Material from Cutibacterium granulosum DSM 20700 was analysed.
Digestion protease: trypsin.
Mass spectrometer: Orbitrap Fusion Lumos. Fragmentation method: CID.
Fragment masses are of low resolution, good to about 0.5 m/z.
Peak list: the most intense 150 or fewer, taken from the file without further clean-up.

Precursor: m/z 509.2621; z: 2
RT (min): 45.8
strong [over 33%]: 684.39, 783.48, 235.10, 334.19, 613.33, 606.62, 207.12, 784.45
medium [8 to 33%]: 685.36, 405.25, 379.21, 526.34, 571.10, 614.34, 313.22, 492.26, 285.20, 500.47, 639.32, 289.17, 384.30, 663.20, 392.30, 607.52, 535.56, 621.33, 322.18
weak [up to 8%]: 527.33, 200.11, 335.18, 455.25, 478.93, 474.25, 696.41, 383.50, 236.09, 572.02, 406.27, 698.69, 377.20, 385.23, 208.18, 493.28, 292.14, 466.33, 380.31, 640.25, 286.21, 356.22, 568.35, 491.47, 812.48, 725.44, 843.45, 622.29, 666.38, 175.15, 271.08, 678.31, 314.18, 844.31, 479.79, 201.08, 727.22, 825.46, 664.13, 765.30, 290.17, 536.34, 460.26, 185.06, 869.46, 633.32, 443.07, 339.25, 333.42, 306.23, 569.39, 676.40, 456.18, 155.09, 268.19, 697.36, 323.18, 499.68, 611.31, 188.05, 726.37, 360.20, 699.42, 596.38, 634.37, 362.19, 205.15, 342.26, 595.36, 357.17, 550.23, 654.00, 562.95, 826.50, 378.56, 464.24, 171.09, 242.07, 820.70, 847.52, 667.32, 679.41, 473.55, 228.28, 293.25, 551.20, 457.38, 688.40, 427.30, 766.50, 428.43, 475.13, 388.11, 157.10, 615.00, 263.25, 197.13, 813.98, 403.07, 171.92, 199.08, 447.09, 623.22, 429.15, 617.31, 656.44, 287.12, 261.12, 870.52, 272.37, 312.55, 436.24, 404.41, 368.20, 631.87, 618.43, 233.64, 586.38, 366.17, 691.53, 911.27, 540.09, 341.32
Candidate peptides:
#1 AYVASFGFR, probability 0.99
Modifications: none; Theoretical neutral mass: 1016.5080 Da; Precursor error: +1.7 ppm; Share of listed intensity explained: 69%; Bond coverage: 7 of 8; From protein: Energy-dependent translational throttle protein EttA (ettA, U1F9B2); Location: 426-434; Residues the ladder does not order: A1-Y2
Marked peaks: y6 (684.39), y7 (783.48), b2 (235.10), b3 (334.19), y5 (613.33), a2 (207.12), y7 isotope (784.45), y6 isotope (685.36), b4 (405.25), y3 (379.21), y4 (526.34), y5 isotope (614.34), b5 (492.26), prec-H2O++ (500.47), b6 (639.32), y7++ (392.30), b6-H2O (621.33), y2 (322.18), y4 isotope (527.33), b5-H2O (474.25), b7 (696.41), b4 isotope (406.27), a4 (377.20), b5 isotope (493.28), y3 isotope (380.31), b6 isotope (640.25), b8 (843.45), b6-H2O isotope (622.29), y6-H2O (666.38), b7 isotope (697.36), y6-H2O isotope (667.32), b5-H2O isotope (475.13)